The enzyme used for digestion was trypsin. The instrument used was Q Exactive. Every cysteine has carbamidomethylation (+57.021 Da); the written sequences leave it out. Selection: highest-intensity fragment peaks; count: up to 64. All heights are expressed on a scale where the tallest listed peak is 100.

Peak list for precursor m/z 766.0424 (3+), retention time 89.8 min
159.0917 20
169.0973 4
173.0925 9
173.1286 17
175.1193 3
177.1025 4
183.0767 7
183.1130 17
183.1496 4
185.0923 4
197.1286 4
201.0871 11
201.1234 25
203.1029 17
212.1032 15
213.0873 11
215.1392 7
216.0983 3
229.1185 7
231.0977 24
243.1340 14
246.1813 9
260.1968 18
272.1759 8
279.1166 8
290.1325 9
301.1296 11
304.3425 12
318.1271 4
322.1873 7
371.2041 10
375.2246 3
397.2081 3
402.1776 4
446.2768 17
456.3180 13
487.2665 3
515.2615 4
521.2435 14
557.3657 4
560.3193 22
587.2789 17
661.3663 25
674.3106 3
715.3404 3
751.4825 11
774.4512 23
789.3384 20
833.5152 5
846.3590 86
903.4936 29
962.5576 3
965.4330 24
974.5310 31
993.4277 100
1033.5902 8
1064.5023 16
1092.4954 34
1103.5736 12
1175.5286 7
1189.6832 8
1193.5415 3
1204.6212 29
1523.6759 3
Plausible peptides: {"RVDTDSDGFVTEAELTNWIK": "99%"}
Modifications: none; Error: +1.5 ppm; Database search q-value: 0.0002; Measured neutral mass: 2295.105 Da
Peak assignments: 159.0917 Imm-W, 173.0925 int. EA-28, 173.1286 int. VT-28, 177.1025 b3-18^2, 183.0767 int. EA-18, 183.1130 int. VT-18, 197.1286 int. LT-18, 201.0871 int. EA, 201.1234 int. VT, 203.1029 int. TE-28, 213.0873 int. TE-18, 215.1392 int. LT, 216.0983 int. TN, 231.0977 int. TE, 243.1340 int. EL, 260.1968 y2, 301.1296 int. NW, 371.2041 b3, 402.1776 int. TNW, 446.2768 y3, 515.2615 int. LTNW, 560.3193 y4, 587.2789 b5, 661.3663 y5, 674.3106 b6, 774.4512 y6, 789.3384 b7, 846.3590 b8, 903.4936 y7, 965.4330 a9, 974.5310 y8, 993.4277 b9, 1064.5023 a10, 1092.4954 b10, 1103.5736 y9, 1175.5286 b11-18, 1193.5415 b11, 1204.6212 y10
Another precursor seems to contribute: GTALGVAEYLTPVLK, charge 2, m/z 766.44; its peaks: 456.3180 y4, 557.3657 y5, 833.5152 y7, 962.5576 y8, 1033.5902 y9, 1189.6832 y11